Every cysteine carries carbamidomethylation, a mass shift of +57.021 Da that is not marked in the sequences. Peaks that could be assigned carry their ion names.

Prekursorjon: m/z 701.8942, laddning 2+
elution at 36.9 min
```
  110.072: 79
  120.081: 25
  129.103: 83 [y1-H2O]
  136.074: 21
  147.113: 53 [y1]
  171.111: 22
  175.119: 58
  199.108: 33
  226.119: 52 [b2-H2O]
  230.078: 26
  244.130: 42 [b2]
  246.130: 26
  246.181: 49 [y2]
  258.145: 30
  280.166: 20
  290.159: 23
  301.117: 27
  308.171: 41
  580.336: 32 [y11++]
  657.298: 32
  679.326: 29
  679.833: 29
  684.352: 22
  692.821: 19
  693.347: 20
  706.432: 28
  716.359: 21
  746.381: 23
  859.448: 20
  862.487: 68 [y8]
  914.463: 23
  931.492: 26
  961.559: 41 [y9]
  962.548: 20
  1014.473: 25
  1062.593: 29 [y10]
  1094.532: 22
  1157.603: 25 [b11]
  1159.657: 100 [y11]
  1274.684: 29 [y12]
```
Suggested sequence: KDPTVSSLLTDVK
Chance of being right: 99%
Mods: none | Molecular formula: C61H107N15O22 | Theoretical neutral mass: 1401.7715 Da | Mass error: +1.7 ppm | Intensity explained: 43% | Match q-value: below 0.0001 | Protein match: Glutathione-dependent dehydroascorbate reductase (LOC785216, E1BJ08) | Protein's organism: Bos taurus | Observed mass: 1401.774 Da | Order not fixed by the main ion series: S6-D11

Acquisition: Biological source: Bos taurus. Sample details: strain: Holstein; material: rumen epithelium. Proteins were proteolysed with trypsin. Fragmentation by HCD; spectra measured on Q Exactive HF.